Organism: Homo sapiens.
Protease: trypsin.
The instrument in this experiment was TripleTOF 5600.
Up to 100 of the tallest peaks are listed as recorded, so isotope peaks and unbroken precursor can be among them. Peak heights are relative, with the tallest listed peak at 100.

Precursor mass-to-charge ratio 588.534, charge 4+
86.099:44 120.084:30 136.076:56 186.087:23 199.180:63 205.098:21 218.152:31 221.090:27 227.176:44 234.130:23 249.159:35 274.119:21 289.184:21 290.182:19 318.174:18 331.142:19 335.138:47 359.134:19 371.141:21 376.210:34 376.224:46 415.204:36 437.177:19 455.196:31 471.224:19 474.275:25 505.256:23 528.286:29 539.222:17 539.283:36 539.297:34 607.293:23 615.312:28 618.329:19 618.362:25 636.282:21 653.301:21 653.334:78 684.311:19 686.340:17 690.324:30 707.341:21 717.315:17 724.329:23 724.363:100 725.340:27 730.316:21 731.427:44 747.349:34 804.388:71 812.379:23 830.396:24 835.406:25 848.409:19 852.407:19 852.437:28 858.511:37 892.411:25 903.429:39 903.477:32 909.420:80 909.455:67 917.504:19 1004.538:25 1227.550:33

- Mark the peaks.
  218.152 (y2+ +AK) | 289.184 (y3+ +A) | 376.224 (y4+ +S) | 539.283 (y5+ +Y) | 653.334 (y6+ +N) | 724.363 (y7+ +A) | 852.407 (y8+ +Q) | 909.455 (y9+ +G) | 903.429 (y18++) | 227.176 (b2+ +II) | 848.409 (b9+) | 707.341 (y7-NH3+) | 835.406 (y8-NH3+) | 892.411 (y9-NH3+) | 528.286 (b5-H2O+) | 615.312 (b6-H2O+) | 830.396 (b9-H2O+) | 199.180 (a2+) | 186.087 (internal-GQ) | 205.098 (internal-FG) | 221.090 (internal-YG) | 335.138 (internal-YGN) | 86.099 (imm. L/I) | 120.084 (imm. F) | 136.076 (imm. Y)

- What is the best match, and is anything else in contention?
  IIMTSSASGIYGNFGQANYSAAK
Probability correct: 99%

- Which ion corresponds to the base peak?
  Ion y7+ is the peak at m/z 724.363: the last 7 residues (ANYSAAK), charge 1+.

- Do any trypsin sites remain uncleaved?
  Zero.

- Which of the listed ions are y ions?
  y2, y3, y4, y5, y6, y7, y8, y9 and y18.